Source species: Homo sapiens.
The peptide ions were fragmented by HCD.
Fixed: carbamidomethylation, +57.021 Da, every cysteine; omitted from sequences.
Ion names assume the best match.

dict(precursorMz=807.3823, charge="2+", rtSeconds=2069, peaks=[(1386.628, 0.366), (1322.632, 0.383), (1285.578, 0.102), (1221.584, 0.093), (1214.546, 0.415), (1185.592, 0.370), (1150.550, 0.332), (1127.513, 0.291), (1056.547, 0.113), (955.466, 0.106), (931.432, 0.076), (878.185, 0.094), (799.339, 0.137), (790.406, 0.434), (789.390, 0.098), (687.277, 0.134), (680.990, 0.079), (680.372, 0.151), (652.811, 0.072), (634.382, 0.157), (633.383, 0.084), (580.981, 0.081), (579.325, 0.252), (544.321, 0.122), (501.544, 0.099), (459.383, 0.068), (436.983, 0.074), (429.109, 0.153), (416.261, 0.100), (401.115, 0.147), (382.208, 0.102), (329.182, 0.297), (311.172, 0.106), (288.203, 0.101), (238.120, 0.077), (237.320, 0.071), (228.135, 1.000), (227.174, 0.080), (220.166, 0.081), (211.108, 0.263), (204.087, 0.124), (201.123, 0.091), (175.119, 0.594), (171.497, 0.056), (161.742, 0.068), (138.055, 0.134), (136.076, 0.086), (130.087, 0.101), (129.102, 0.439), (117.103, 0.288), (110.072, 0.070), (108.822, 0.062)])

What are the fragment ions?
175.119 is y1; 288.203 is y2; 416.261 is y3; 579.325 is y4; 680.372 is y5; 955.466 is y7; 1127.513 is y9; 1214.546 is y10; 1285.578 is y11; 1386.628 is y12; 228.135 is b2; 329.182 is b3; 1150.550 is y10-CH4SO; 1221.584 is y11-CH4SO; 1322.632 is y12-CH4SO; 211.108 is b2-NH3; 311.172 is b3-H2O; 382.208 is b4-H2O; 136.076 is imm Y

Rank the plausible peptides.
1) VQTASGDM(+15.99)QTYQIR, almost certain

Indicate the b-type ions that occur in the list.
b2 and b3.